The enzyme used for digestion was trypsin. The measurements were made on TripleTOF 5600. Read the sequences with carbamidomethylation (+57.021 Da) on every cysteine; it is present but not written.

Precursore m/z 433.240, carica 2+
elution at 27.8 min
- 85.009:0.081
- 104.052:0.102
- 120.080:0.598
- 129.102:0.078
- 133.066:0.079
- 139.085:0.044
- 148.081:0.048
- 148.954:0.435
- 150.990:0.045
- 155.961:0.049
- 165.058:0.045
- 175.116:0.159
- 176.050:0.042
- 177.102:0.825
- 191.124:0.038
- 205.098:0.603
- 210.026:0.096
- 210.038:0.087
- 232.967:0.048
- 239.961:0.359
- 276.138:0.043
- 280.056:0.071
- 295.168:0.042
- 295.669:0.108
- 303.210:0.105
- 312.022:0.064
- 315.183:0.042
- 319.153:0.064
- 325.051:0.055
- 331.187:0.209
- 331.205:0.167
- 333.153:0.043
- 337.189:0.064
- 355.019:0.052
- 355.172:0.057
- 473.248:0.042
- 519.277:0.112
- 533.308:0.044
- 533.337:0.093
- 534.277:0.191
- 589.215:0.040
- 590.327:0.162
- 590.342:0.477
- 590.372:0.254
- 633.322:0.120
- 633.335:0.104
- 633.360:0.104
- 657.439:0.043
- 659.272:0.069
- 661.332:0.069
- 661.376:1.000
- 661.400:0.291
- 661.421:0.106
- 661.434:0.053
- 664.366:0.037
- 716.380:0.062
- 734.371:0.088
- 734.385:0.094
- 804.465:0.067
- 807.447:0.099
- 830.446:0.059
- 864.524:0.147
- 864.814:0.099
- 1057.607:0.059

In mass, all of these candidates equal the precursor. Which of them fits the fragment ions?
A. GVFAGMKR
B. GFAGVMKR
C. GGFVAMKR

Chosen: B (GFAGVMKR). Match counts for b and y ions: 2 for A, 7 for B and 2 for C.

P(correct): 98%
Matched peaks: 661.376 y6, 177.102 a2, 205.098 b2, 120.080 immonium F, 590.342 y5, 331.187 y6^2, 175.116 y1, 295.669 y5^2, 303.210 y2, 104.052 immonium M, 533.308 y4, 333.153 b4, 276.138 b3